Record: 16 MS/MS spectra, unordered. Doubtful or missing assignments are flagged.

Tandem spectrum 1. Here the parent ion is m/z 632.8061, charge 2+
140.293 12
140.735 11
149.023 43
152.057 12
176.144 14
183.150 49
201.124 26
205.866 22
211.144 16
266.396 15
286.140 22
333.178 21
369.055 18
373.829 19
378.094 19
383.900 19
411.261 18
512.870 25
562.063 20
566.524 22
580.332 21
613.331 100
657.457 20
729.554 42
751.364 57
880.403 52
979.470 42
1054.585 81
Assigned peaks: 286.140 b3, 333.178 y3, 751.364 y6, 880.403 y7, 979.470 y8
Peptide call: ADVVESW[+31.9898]IGEK, 40%

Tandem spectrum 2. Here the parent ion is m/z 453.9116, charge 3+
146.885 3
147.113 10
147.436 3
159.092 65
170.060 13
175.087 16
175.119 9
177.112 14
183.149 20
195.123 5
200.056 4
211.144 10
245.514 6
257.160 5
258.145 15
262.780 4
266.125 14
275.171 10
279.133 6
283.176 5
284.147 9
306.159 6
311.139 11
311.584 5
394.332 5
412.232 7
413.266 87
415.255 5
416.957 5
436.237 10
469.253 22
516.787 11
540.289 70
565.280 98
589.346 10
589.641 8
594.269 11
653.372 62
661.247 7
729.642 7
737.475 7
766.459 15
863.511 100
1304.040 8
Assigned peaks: 147.113 y1, 159.092 imm W, 183.149 PL-CO internal, 211.144 PL internal, 257.160 y2-H2O, 258.145 y2-NH3, 266.125 HQ internal, 275.171 y2, 311.139 b2, 412.232 y3, 469.253 y4, 516.787 y9-NH3^2, 540.289 y5, 589.346 PLLAGH internal, 594.269 b4, 653.372 y6, 766.459 y7, 863.511 y8
Peptide call: YFWPLLAGHQK, 99%
Formula: C68H94N16O14; Theoretical neutral mass: 1358.7135 Da; Explained intensity: 57%; Bond coverage: 9 of 10; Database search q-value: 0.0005; Peptide ends: one end was not made by the enzyme

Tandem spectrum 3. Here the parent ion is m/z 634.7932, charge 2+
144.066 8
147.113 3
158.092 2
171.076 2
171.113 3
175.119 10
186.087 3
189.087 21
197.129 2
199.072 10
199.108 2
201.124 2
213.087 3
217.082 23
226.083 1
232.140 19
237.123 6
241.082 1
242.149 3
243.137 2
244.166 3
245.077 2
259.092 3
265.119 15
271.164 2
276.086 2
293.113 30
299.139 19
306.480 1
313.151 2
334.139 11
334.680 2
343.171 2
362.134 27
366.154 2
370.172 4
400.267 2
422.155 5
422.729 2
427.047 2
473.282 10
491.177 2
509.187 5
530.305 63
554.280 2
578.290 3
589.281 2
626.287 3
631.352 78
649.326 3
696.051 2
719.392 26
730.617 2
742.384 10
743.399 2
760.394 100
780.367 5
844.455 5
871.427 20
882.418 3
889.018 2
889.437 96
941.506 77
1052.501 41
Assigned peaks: 158.092 y1-NH3, 171.113 GL internal, 175.119 y1, 186.087 QG internal, 189.087 a2, 199.072 b2-H2O, 217.082 b2, 232.140 y2, 237.123 TY-CO internal, 241.082 EE-H2O internal, 242.149 LQ internal, 259.092 EE internal, 265.119 TY internal, 293.113 YE internal, 343.171 y3-NH3, 362.134 b3-H2O, 422.155 YEE internal, 473.282 y4, 491.177 b4-H2O, 509.187 b4, 530.305 y5, 631.352 y6, 742.384 y7-H2O, 760.394 y7, 871.427 y8-H2O, 889.437 y8, 1052.501 y9
Peptide call: DTYEETGLQGR, 99%
Formula: C52H81N15O22; Theoretical neutral mass: 1267.5681 Da; Explained intensity: 74%; Bond coverage: 8 of 10; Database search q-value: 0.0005

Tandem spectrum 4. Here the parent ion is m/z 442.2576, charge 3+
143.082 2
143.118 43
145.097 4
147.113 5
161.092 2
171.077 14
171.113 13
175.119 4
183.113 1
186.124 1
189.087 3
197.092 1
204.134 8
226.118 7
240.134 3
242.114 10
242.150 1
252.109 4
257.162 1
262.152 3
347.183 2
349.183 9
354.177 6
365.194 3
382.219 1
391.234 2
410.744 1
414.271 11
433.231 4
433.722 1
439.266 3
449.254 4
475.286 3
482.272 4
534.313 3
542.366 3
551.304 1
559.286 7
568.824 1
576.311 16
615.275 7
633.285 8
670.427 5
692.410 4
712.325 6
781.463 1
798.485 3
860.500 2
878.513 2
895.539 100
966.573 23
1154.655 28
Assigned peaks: 143.118 a2, 147.113 y1, 161.092 ST-CO internal, 171.077 ST-H2O internal, 171.113 b2, 186.124 y2-H2O, 189.087 ST internal, 204.134 y2, 226.118 PQ internal, 240.134 b3-H2O, 257.162 QK internal, 354.177 PQQ internal, 391.234 y7-NH3^2, 414.271 y4, 482.272 PQQK internal, 534.313 y10^2, 542.366 y5, 568.824 y11-H2O^2, 670.427 y6, 692.410 PQQKPI internal, 781.463 y7-NH3, 798.485 y7, 878.513 y8-NH3, 895.539 y8, 966.573 y9, 1154.655 y11
Peptide call: AVSTAPQQKPIGK, 99%
Formula: C58H101N17O18; Theoretical neutral mass: 1323.7510 Da; Explained intensity: 73%; Bond coverage: 10 of 12; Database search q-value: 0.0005; Peptide ends: one end was not made by the enzyme

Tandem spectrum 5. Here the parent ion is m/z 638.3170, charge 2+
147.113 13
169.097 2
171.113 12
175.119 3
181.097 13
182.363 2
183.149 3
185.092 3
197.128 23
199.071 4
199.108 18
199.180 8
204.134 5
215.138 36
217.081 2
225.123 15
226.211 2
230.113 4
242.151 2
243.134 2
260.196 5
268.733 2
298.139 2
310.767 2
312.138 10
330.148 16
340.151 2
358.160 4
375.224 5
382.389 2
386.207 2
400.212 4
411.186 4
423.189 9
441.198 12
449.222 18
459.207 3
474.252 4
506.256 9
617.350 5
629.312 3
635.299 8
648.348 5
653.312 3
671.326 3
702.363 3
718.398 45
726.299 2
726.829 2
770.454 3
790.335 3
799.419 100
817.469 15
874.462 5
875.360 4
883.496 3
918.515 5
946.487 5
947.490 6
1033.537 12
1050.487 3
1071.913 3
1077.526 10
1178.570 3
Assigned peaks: 147.113 y1, 171.113 a2, 181.097 b2-H2O, 199.071 TD-H2O internal, 199.108 b2, 215.138 LE-CO internal, 217.081 TD internal, 225.123 LE-H2O internal, 243.134 LE internal, 312.138 b3-H2O, 330.148 b3, 340.151 DLE-H2O internal, 358.160 DLE internal, 400.212 y7^2, 411.186 PPTD internal, 459.207 b4-H2O, 629.312 prec-H2O^2, 653.312 b6-H2O, 671.326 b6, 702.363 y6, 799.419 y7, 946.487 y8, 947.490 y8 isotope, 1077.526 y9, 1178.570 y10
Peptide call: PTMFPPTDLEK, 98%
Formula: C58H90N12O18S; Theoretical neutral mass: 1274.6217 Da; Explained intensity: 54%; Bond coverage: 7 of 10; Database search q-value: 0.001

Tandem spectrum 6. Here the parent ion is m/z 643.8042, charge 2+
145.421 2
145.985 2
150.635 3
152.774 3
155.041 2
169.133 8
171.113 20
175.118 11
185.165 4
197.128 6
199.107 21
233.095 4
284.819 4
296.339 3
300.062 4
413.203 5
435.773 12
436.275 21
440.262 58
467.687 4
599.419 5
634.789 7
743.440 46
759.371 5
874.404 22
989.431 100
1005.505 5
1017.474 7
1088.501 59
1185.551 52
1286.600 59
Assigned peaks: 169.133 PV-CO internal, 171.113 a2, 175.118 y1, 197.128 PV internal, 199.107 b2, 413.203 b4, 440.262 y4, 759.371 y6, 874.404 y7, 989.431 y8, 1088.501 y9, 1185.551 y10, 1286.600 prec
Peptide call: TPVDDW[+31.9898]TPPAR, 90%
Formula: C56H83N15O20; Theoretical neutral mass: 1285.5939 Da; Explained intensity: 76%; Bond coverage: 7 of 10; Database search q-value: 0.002

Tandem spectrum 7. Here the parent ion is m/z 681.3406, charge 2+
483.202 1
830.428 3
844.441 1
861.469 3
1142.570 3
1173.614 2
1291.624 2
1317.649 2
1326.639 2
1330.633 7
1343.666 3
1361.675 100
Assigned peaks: 483.202 b6-H2O, 844.441 y8-NH3, 861.469 y8, 1173.614 y12, 1361.675 prec
Peptide call: GMGPGTPAGYGR[+28.0313]GR, 30%

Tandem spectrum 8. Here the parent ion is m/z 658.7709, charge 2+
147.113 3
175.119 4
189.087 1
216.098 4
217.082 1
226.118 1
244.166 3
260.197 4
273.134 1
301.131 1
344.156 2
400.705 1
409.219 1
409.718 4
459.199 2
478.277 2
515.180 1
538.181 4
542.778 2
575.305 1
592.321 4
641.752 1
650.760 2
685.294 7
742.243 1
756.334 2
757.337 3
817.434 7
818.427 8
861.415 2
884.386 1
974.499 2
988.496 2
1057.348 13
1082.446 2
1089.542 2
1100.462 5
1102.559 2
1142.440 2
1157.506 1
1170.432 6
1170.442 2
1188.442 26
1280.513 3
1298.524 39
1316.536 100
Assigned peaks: 147.113 y1, 189.087 a2, 217.082 b2, 260.197 y2, 575.305 y5, 742.243 b6, 1057.348 b9, 1082.446 y9-H2O, 1100.462 y9, 1142.440 a10, 1170.432 b10, 1316.536 prec
Peptide call: SEMEVQDAELK with a calcium ion in place of two protons (+37.947 Da) (unlocalised), 35%

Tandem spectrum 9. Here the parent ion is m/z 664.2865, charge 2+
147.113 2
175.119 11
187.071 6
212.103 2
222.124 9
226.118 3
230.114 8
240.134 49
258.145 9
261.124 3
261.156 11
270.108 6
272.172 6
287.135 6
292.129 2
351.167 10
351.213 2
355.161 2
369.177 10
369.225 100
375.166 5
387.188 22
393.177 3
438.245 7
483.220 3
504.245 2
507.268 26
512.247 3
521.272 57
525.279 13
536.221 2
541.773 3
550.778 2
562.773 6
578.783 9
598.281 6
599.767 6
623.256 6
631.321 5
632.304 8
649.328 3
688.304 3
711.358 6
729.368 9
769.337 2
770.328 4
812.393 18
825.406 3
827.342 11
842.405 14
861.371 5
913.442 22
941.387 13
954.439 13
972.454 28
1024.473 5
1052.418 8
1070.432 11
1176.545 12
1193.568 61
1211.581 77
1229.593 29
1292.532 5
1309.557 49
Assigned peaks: 175.119 y1, 240.134 b2-H2O, 258.145 b2, 272.172 y2, 292.129 GFS internal, 351.213 y3-H2O, 369.177 b3-H2O, 369.225 y3, 387.188 b3, 438.245 y4-H3PO4, 483.220 b4-H2O, 525.279 y5-H3PO4, 536.221 y4, 550.778 y10-H3PO4^2, 599.767 y10^2, 623.256 y5, 729.368 y7-H3PO4, 770.328 y6, 827.342 y7, 861.371 b8-H3PO4, 941.387 y8, 972.454 y9-H3PO4, 1052.418 y9-H2O, 1070.432 y9
Peptide call: EKENGFSS[+79.9663]PPR, 99%
Formula: C53H83N16O22P; Theoretical neutral mass: 1326.5605 Da; Explained intensity: 39%; Bond coverage: 10 of 10; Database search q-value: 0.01

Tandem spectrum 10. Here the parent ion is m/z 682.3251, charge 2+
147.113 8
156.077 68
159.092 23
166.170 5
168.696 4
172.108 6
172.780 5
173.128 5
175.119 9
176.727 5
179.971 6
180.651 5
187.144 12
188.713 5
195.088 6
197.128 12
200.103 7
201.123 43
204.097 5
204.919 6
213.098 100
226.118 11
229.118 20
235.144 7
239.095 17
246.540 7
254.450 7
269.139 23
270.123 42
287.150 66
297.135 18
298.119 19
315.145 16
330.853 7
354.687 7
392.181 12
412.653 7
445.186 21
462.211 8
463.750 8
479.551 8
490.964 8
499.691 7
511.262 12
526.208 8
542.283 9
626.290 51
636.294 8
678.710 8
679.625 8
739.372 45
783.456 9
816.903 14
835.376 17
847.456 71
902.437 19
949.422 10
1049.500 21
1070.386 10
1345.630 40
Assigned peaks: 156.077 y1, 159.092 imm W, 195.088 y2-H2O, 201.123 LD-CO internal, 213.098 y2, 229.118 LD internal, 287.150 a2, 297.135 b2-H2O, 298.119 b2-NH3, 315.145 b2, 392.181 YLD internal, 445.186 b3-NH3, 462.211 b3, 511.262 y5, 626.290 y6, 739.372 y7, 835.376 b6-H2O, 902.437 y8, 949.422 b7-H2O, 1049.500 y9
Peptide call: QWFYLDNAIGH, 99%
Formula: C65H86N16O17; Theoretical neutral mass: 1362.6357 Da; Explained intensity: 57%; Bond coverage: 7 of 10; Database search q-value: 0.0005; Peptide ends: one end was not made by the enzyme

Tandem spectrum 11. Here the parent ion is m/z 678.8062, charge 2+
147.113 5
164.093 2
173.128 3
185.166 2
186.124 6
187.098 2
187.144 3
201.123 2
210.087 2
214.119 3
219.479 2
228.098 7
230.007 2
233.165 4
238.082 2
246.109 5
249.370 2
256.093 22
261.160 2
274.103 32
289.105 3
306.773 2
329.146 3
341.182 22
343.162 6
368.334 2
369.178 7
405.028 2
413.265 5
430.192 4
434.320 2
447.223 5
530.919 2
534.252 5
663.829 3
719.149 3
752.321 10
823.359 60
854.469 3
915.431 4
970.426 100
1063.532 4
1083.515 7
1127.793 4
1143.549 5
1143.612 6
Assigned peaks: 147.113 y1, 233.165 LF-CO internal, 246.109 a3, 256.093 b3-H2O, 261.160 LF internal, 274.103 b3, 369.178 b4-H2O, 430.192 y4-NH3, 447.223 y4, 534.252 b5, 752.321 y6, 823.359 b7, 970.426 y8, 1083.515 y9
Peptide call: DGTLFAW[+31.9898]SNGEK, 90%
Formula: C59H85N15O22; Theoretical neutral mass: 1355.5994 Da; Explained intensity: 69%; Bond coverage: 7 of 11; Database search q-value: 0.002

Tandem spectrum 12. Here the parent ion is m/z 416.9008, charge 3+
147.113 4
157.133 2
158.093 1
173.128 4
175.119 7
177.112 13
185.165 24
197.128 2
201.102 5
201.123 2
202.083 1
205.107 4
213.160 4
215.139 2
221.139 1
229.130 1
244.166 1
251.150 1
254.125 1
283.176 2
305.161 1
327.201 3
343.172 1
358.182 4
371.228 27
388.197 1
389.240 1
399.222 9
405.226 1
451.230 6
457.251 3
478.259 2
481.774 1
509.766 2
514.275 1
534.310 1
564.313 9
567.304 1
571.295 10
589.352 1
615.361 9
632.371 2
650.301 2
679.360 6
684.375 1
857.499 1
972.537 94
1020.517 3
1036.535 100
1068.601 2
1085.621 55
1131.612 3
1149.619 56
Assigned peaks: 158.093 y1-NH3, 175.119 y1, 229.130 y4^2, 251.150 b2, 343.172 y3-NH3, 451.230 b4, 457.251 y4, 514.275 y5, 564.313 b5, 571.295 y6, 684.375 y7
Peptide call: HIEALLGGPQGR at M+1, 90%
Formula: C54H90N18O16; Theoretical neutral mass: 1246.6782 Da; Explained intensity: 8%; Bond coverage: 7 of 11; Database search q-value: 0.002

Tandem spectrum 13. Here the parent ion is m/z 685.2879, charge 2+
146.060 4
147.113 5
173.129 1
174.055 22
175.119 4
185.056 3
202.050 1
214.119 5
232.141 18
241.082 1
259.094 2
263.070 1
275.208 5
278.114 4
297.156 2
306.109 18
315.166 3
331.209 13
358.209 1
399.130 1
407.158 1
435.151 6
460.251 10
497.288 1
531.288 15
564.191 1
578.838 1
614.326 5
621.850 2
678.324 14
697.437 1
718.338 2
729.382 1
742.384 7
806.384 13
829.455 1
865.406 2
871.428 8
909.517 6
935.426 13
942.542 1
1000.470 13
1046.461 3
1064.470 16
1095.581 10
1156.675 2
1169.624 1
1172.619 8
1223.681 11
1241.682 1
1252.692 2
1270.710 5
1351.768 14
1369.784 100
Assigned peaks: 175.119 y1, 232.141 y2, 278.114 a2, 306.109 b2, 331.209 y3, 407.158 a3, 435.151 b3, 460.251 y4, 531.288 y5, 564.191 b4, 614.326 y6-CH4SO, 678.324 y6, 742.384 y7-CH4SO, 806.384 y7, 871.428 y8-CH4SO, 935.426 y8, 1000.470 y9-CH4SO, 1046.461 y9-H2O, 1064.470 y9
Peptide call: SW[+31.9898]EEQM[+15.9949]AEVGR, 90%
Formula: C55H84N16O23S; Theoretical neutral mass: 1368.5616 Da; Explained intensity: 44%; Bond coverage: 9 of 10; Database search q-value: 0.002

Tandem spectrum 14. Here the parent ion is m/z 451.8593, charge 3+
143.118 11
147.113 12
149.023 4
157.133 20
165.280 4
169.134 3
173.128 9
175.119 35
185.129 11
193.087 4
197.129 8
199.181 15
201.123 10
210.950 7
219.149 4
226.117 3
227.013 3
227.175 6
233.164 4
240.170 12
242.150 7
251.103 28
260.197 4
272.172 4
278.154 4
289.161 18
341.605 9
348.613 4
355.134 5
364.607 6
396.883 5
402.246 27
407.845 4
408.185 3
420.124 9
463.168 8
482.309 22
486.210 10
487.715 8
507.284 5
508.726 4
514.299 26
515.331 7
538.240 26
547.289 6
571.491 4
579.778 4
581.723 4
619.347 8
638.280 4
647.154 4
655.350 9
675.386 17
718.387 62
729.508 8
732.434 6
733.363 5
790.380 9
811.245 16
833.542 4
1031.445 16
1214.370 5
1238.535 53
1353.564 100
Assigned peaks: 175.119 y1, 251.103 a2, 289.161 y2, 402.246 y3, 487.715 y7^2, 515.331 y4, 538.240 y8^2, 1238.535 y9, 1353.564 prec
Peptide call: DYTYEELLNR with a calcium ion in place of two protons (+37.947 Da) (unlocalised), 90%

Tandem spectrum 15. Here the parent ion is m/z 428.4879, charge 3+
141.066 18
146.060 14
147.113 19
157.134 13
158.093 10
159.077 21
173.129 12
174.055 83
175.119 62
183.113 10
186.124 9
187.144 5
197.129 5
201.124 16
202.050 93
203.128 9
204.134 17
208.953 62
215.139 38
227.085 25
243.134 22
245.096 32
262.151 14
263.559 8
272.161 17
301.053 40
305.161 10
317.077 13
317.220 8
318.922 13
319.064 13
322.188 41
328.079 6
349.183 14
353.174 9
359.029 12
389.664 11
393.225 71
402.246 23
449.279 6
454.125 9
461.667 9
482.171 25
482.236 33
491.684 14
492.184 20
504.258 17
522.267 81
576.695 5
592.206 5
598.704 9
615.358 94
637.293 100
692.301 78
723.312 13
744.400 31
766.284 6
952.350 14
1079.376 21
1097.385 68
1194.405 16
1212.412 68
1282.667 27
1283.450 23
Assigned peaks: 158.093 y1-NH3, 159.077 a2, 175.119 y1, 262.151 y2, 482.236 y4, 491.684 y8^2, 1079.376 y9-H2O, 1097.385 y9, 1194.405 y10-H2O, 1212.412 y10, 1283.450 prec
Peptide call: ADDADEFGYSR + a calcium ion in place of two protons (+37.947 Da) (site open), 90%

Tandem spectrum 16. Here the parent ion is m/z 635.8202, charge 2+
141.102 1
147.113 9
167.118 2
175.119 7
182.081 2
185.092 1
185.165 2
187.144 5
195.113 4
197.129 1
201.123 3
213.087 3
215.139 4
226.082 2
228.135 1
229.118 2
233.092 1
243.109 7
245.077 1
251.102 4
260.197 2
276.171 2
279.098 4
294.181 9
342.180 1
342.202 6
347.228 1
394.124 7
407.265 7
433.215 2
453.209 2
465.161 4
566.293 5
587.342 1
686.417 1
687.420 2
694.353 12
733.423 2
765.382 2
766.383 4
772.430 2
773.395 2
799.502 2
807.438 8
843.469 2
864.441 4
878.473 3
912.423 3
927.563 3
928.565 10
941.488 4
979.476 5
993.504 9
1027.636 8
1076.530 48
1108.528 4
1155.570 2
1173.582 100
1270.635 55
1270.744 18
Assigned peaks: 147.113 y1, 167.118 a2, 185.092 PD-CO internal, 195.113 b2, 201.123 SL internal, 213.087 PD internal, 229.118 VE internal, 260.197 y2, 347.228 y3, 765.382 y7, 979.476 y9, 1076.530 y10, 1155.570 y11-H2O, 1173.582 y11, 1270.635 prec
Peptide call: PPPDVEGMTSLK, 99%
Formula: C55H91N13O19S; Theoretical neutral mass: 1269.6275 Da; Explained intensity: 56%; Bond coverage: 7 of 11; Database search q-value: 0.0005

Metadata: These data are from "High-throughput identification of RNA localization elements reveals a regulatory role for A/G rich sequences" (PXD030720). This sample is of Mus musculus origin. The sample was digested using trypsin. Mass spectrometer used: Q Exactive HF. Processing: isotope clusters collapsed and converted to charge 1; other peaks left as measured.